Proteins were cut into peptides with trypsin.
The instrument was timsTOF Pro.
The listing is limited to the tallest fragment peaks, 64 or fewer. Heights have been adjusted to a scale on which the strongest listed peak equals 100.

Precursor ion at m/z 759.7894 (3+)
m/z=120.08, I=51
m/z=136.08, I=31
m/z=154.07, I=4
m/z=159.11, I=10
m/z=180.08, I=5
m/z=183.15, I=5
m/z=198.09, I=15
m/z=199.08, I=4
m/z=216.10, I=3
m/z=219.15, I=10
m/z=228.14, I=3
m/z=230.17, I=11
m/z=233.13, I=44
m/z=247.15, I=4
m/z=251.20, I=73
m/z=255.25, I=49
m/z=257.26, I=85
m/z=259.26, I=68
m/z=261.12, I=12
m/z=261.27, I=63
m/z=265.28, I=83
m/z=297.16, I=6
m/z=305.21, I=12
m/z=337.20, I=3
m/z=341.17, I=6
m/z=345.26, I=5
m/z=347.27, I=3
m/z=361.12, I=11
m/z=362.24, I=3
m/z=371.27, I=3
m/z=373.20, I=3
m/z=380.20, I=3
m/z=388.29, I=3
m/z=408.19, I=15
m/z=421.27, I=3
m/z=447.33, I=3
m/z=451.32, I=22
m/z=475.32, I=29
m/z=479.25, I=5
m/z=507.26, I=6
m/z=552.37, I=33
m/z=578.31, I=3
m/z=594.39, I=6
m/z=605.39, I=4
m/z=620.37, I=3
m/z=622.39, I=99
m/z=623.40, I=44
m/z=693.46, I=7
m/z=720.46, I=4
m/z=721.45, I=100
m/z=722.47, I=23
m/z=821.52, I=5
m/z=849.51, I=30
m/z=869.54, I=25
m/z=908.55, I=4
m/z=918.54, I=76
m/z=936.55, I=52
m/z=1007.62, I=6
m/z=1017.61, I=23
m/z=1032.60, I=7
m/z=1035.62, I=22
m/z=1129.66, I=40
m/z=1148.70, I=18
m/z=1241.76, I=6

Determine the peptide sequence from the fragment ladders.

Precursor (3+) at m/z 759.7894: neutral mass 2276.346 Da.

Here is the y series, read from the C-terminus and starting from water plus a proton (19.018):
y1 451.32: +432.30 = K(+304.21)
y2 552.37: +101.05 = T
y3 623.40: +71.03 = A
y4 722.47: +99.07 = V
y5 869.54: +147.07 = F
y6 1032.60: +163.06 = Y
y7 1129.66: +97.06 = P
Subtract the last y ion from the whole peptide (MH+): 1147.69 = a gap that this step does not resolve

Take a proton (1.007) as the start and read the b series from the N-terminus:
b1 362.24: +361.23 = G with the terminal +304.21
b2 475.32: +113.08 = L/I
b3 622.39: +147.07 = F
b4 721.45: +99.06 = V
b5 849.51: +128.06 = Q
b6 936.55: +87.04 = S
b7 1035.62: +99.07 = V
b8 1148.70: +113.08 = L/I

matched_peptide = (+304.21)-GIFVQSVLPYFVATK(+304.21); calculated_mass = 2276.343 Da. These steps cannot tell L from I.

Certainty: confident
Fragment assignments: 120.08 = F immonium | 136.08 = Y immonium | 228.14 = internal VQ | 261.12 = internal PY | 305.21 = tag ion | 362.24 = b1 | 408.19 = internal PYF | 447.33 = a2 | 451.32 = y1 | 475.32 = b2 | 507.26 = internal PYFV | 552.37 = y2 | 594.39 = a3 | 605.39 = y3-18 | 622.39 = b3 | 623.40 = y3 | 693.46 = a4 | 721.45 = b4 | 722.47 = y4 | 821.52 = a5 | 849.51 = b5 | 869.54 = y5 | 908.55 = a6 | 918.54 = b6-18 | 936.55 = b6 | 1007.62 = a7 | 1017.61 = b7-18 | 1032.60 = y6 | 1035.62 = b7 | 1129.66 = y7 | 1148.70 = b8